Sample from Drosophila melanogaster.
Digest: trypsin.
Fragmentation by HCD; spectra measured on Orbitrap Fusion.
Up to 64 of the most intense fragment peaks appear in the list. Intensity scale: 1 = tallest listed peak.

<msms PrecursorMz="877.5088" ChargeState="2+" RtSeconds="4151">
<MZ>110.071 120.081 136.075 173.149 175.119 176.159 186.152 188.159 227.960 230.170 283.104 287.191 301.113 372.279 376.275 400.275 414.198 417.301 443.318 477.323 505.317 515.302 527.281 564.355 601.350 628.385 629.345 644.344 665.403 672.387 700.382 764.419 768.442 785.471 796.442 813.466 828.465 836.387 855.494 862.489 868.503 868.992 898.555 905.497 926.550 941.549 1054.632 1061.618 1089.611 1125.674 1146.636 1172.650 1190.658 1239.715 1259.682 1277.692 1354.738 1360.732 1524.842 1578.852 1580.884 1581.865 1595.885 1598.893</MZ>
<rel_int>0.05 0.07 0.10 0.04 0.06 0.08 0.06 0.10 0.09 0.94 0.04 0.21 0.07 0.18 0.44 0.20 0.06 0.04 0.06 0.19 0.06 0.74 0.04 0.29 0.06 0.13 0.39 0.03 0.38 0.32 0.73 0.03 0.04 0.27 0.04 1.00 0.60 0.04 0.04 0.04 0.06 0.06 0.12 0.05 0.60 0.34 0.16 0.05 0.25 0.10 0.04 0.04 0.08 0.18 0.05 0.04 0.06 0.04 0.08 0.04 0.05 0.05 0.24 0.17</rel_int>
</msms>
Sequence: [TMT6plex]-GLDNALIYTSTK[TMT6plex] (99%)
Molecular formula: C73[13C]8H134N16[15N]2O24; Theoretical neutral mass: 1753.0027 Da; Share of listed intensity explained: 83%; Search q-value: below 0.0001; Order not shown by the fragments: none
Fragment assignments: 376.275: y1, 477.323: y2, 564.355: y3, 665.403: y4, 828.465: y5, 941.549: y6, 1054.632: y7, 1125.674: y8, 1239.715: y9, 1354.738: y10, 287.191: b1, 400.275: b2, 515.302: b3, 629.345: b4, 700.382: b5, 813.466: b6, 926.550: b7, 1089.611: b8, 1190.658: b9, 1277.692: b10, 796.442: b6-17, 1172.650: b9-18, 1259.682: b10-18, 1360.732: b11-18, 372.279: a2, 601.350: a4, 672.387: a5, 785.471: a6, 898.555: a7, 1061.618: a8, 868.503: precursor-18^2+, 868.992: precursor-17^2+, 301.113: internal DNA, 414.198: internal LDNA, 136.075: immonium Y, 230.170: tag ion